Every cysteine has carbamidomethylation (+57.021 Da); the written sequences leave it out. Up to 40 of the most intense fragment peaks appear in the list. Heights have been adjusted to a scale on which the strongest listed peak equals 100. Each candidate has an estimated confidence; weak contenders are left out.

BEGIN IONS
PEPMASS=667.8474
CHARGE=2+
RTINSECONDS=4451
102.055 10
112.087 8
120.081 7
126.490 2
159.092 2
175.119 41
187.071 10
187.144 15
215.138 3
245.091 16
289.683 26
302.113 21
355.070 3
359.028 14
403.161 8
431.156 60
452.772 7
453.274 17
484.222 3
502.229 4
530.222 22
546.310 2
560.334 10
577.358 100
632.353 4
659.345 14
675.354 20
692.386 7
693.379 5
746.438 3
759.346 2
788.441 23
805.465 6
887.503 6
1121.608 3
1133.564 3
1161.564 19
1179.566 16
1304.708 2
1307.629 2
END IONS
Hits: {"FN[Ammonia-loss]GEVLDFVRR": "moderate"}
Ions assigned: 175.12 y1; 577.36 y4; 692.39 y5; 805.47 y6; 452.77 y7++; 245.09 b2; 302.11 b3; 431.16 b4; 530.22 b5; 560.33 y4-NH3; 675.35 y5-NH3; 788.44 y6-NH3; 887.50 y7-NH3; 403.16 a4; 502.23 a5; 187.07 int(GE); 102.06 Imm-E; 112.09 Imm-R-NH3; 120.08 Imm-F

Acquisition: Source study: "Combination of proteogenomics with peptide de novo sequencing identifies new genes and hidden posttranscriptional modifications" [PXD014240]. The analysed material came from Sordaria macrospora. Sample conditions: strain: R19027 (wild type); genotype: wild type; genome: PRJNA391581; material: mycelium; time: 7 days; medium: BMM liquid medium; method: trypsin digestion, pH 8. Digestion enzyme: trypsin.